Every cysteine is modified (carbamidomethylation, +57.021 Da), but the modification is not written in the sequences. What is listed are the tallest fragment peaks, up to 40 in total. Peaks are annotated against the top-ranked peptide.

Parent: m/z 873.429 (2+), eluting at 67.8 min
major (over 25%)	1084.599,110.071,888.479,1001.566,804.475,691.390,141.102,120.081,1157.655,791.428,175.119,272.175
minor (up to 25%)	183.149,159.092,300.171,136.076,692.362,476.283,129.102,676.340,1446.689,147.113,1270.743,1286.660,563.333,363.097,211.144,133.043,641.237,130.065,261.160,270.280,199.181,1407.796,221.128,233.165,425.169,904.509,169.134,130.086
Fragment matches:
- 175.119: y1+ +R
- 272.175: y2+ +P
- 791.428: y7+
- 888.479: y8+ +P
- 1084.599: y10+ +PV
- 1286.660: y12+ +SD
- 1446.689: y13+ +C
- 300.171: b2+ +IW
- 363.097: int. CSD
- 120.081: Imm-F
- 133.043: Imm-C(cam)
- 159.092: Imm-W
Peptide: IWCSDPVPGLMAFPR, 99%
Modified residues: only the fixed ones | Elemental formula: C80H120N20O20S2 | Monoisotopic mass: 1744.8429 Da | From protein: Tyrosine-protein kinase receptor (NTRK2, G1SXT8) | Protein positions: 43-57 | Protein's organism: Oryctolagus cuniculus | Stretches of unproven order: I1-W2, S4-D5, P6-V7, G9-F13

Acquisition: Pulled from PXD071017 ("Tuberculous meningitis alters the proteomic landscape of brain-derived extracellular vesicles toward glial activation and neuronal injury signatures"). This sample is of Oryctolagus cuniculus origin. The sample was digested using trypsin. The mass spectrometer used for acquisition was Orbitrap Exploris 240.